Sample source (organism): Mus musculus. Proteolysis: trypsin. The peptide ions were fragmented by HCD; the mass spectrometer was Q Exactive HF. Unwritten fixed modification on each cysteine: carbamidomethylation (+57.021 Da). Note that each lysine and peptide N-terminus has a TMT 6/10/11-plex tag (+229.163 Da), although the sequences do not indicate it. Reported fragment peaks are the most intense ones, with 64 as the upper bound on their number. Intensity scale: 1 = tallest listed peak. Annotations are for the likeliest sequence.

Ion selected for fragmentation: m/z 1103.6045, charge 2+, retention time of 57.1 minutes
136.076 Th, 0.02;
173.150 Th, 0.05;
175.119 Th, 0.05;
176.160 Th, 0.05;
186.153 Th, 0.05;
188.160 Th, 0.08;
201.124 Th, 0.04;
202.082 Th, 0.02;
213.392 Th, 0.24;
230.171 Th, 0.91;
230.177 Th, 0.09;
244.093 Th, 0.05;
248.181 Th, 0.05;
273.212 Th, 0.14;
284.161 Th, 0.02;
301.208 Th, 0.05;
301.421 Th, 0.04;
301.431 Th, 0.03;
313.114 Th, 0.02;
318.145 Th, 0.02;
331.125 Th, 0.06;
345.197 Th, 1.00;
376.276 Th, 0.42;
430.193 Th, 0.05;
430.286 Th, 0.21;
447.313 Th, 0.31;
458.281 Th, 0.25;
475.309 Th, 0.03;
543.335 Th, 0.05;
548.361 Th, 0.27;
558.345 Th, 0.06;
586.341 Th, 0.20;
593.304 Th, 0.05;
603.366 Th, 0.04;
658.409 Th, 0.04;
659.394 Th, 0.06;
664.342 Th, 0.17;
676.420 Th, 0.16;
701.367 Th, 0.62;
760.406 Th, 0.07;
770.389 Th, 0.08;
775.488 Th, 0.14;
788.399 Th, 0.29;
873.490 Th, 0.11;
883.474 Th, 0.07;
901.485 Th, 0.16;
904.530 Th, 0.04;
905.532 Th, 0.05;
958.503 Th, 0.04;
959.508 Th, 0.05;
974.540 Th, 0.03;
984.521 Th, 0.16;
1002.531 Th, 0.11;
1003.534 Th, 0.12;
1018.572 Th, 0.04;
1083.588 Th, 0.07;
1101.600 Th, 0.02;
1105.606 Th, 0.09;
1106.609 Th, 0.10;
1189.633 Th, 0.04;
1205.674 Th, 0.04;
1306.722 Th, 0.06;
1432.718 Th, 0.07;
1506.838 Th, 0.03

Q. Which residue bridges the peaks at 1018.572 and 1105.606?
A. The match is serine (S): gap 87.034, residue mass 87.032.

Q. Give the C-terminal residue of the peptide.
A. K = lysine.

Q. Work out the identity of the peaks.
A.
- int. SL, 201.124
- int. SN, 202.082
- whole tag, 230.171
- int. QD, 244.093
- int. QDS-H2O, 313.114
- int. QDS, 331.125
- b1, 345.197
- y1, 376.276
- int. VSNE, 430.193
- a2, 430.286
- y2, 447.313
- b2, 458.281
- y3, 548.361
- a3, 558.345
- b3, 586.341
- y4-H2O, 658.409
- y4-NH3, 659.394
- y4, 676.420
- b4, 701.367
- a5, 760.406
- b5-H2O, 770.389
- y5, 775.488
- b5, 788.399
- a6, 873.490
- b6-H2O, 883.474
- b6, 901.485
- y6, 904.530
- a7, 974.540
- b7-H2O, 984.521
- b7, 1002.531
- b7 isotope, 1003.534
- y7, 1018.572
- b8-H2O, 1083.588
- b8, 1101.600
- y8, 1105.606
- y8 isotope, 1106.609

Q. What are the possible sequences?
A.
1. DIQDSLTVSNEVQTAK 0.99

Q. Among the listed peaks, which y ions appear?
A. y1, y2, y3, y4, y5, y6, y7 and y8.

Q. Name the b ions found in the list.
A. b1, b2, b3, b4, b5, b6, b7 and b8.

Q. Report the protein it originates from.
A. F-actin-capping protein subunit alpha-2 (Capza2, P47754), residues 211 to 226.